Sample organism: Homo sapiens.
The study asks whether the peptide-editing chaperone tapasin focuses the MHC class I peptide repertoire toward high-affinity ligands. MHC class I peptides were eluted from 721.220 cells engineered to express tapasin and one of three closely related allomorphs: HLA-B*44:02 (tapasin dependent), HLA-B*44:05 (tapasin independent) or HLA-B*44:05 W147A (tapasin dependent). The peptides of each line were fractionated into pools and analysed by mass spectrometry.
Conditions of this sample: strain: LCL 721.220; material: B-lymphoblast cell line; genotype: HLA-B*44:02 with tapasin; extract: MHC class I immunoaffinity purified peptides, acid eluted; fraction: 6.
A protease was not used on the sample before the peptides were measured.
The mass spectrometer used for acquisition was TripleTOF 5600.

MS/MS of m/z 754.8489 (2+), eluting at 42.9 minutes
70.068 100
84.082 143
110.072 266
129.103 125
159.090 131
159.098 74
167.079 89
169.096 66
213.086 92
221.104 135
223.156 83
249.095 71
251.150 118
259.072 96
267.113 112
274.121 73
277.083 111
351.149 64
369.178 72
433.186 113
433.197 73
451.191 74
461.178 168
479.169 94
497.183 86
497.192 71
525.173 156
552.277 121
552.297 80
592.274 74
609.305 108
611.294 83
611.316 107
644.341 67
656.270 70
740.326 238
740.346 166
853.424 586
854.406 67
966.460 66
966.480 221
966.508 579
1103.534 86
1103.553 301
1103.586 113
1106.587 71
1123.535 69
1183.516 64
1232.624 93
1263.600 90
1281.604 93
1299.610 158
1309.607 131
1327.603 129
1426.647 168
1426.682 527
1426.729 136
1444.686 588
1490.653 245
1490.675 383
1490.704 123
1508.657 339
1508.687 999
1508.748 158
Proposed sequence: EM(+15.99)EHLLERSWY - 0.99
Elemental formula: C67H97N17O21S; Error: +4.4 ppm; Share of listed intensity explained: 42%; Backbone bonds with an ion: 7 of 10; Protein: E3 ubiquitin-protein ligase synoviolin (SYVN1, Q86TM6); Position in protein: 73-83; Organism: Homo sapiens; Measured neutral mass: 1507.683 Da
Peak annotations:
611.294  y4
740.346  y5
853.424  y6
966.508  y7
1103.553  y8
552.277  y8++
1232.624  y9
277.083  b2
656.270  b5
1327.603  b10
213.086  b2-CH4SO
259.072  b2-H2O
525.173  b4-H2O
592.274  b5-CH4SO
1123.535  b9-H2O
1309.607  b10-H2O
249.095  a2
1299.610  a10
1508.687  prec
110.072  Imm-H
159.090  Imm-W